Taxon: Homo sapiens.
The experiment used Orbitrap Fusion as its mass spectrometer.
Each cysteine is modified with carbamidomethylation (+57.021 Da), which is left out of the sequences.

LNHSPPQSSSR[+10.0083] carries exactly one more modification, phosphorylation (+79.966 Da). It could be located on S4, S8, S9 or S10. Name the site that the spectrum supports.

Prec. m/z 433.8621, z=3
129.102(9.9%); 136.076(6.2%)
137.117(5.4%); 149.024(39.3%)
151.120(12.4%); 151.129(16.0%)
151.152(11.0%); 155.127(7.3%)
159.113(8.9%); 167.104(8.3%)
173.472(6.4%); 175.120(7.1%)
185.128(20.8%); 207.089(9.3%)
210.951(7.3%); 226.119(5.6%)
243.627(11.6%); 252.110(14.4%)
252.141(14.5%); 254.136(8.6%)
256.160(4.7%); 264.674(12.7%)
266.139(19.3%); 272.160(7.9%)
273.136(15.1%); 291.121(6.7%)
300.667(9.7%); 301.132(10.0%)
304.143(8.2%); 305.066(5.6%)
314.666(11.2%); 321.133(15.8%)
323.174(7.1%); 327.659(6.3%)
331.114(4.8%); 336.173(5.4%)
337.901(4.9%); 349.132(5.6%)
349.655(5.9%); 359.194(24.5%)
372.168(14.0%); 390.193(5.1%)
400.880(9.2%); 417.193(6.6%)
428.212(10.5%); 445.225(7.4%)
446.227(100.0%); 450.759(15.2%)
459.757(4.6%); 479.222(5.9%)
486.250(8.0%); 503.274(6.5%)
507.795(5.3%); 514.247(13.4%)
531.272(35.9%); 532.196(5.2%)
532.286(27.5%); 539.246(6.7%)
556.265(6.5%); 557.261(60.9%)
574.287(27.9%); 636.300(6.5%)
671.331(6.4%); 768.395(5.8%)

It is S4, and not S8, that fits y4 at 446.227, y5 at 574.287 and y6 at 671.331. Putting the modification on S4 matches y3 at 359.194, y4 at 446.227 and y5 at 574.287; putting it on S9 does not. The modification must be on S4, not on S10, to fit y3 at 359.194, y4 at 446.227 and y5 at 574.287. The modification lies on S4, hence LNHS[+79.9663]PPQSSSR[+10.0083].

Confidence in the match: firm, 99%
Fragment assignments:
  446.227 y4
  557.261 y5-NH3
  531.272 b5-H3PO4
  574.287 y5
  359.194 y3
  185.128 y1
  266.139 b5-H3PO4++
  252.110 int. NH
  314.666 b6-H3PO4++
  428.212 y4-H2O
  272.160 y2
  323.174 int. PPQ
  556.265 y5-H2O
  671.331 y6
  327.659 y6-NH3++
  768.395 y7
  305.066 int. HS[+79.9663]
  226.119 int. PQ
  336.173 y6++
  532.196 b4